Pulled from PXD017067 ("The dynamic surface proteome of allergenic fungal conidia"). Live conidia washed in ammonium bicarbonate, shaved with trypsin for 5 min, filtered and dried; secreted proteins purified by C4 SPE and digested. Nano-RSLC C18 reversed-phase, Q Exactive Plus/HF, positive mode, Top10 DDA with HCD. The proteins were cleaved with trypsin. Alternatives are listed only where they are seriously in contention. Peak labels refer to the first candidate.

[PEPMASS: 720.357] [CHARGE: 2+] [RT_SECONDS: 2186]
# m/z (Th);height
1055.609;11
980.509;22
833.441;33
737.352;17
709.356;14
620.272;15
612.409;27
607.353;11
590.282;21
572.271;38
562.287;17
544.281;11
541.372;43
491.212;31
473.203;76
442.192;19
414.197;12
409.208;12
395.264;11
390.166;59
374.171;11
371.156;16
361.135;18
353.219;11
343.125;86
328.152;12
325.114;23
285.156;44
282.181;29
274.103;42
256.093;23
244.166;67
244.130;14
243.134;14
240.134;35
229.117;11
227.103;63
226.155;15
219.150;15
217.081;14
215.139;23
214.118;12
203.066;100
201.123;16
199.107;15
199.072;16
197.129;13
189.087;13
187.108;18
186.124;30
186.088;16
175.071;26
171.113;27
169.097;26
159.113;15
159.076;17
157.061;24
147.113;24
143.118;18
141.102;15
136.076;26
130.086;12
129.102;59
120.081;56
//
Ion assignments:
y1 +K: 147.113
y2 +P: 244.166
y7: 833.441
y8 +F: 980.509
b2 +SD: 203.066
b3 +A: 274.103
b4 +S: 361.135
y1-H2O: 129.102
y1-NH3: 130.086
y2-H2O: 226.155
b3-H2O: 256.093
b4-H2O: 343.125
b5-H2O: 442.192
a2: 175.071
FPE internal: 374.171
PEY internal: 390.166
PEYT internal: 491.212
PEYTV internal: 590.282
imm F: 120.081
imm Y: 136.076
Best candidate: SDASVFPEYTVPK
Confidence: 99%
Intensity explained: 45%
Bonds covered: 7 of 12
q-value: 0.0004
Protein: 40S ribosomal protein S26 (AA0117_g938, A0A177DZ19)
Observed mass: 1438.699 Da
Stretches of unproven order: S1-D2, P7-V11